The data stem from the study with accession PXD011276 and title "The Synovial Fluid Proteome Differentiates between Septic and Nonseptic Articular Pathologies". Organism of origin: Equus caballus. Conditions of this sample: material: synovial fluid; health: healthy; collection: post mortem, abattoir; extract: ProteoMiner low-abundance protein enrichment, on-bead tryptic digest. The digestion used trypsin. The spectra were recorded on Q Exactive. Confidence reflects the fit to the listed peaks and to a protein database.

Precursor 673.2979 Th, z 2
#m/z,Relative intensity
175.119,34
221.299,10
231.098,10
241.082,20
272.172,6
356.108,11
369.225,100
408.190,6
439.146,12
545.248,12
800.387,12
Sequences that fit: {"EEDTATGTGDPPR": 0.90}
PTMs: none; Elemental formula: C53H84N16O25; Calculated monoisotopic mass: 1344.5794 Da; Bonds covered: 4 of 12; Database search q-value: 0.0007; Source protein: Ubiquitin carboxyl-terminal hydrolase (USP5, A0A9L0TL35); Protein positions: 114-126; Taxon: Equus caballus; Measured neutral mass: 1344.581 Da; Residues whose order the peaks leave open: E1-A5, T6-D10
Interpreted peaks:
mz,ion
175.119,y1
272.172,y2
369.225,y3
800.387,y8
241.082,b2-H2O
356.108,b3-H2O
231.098,a2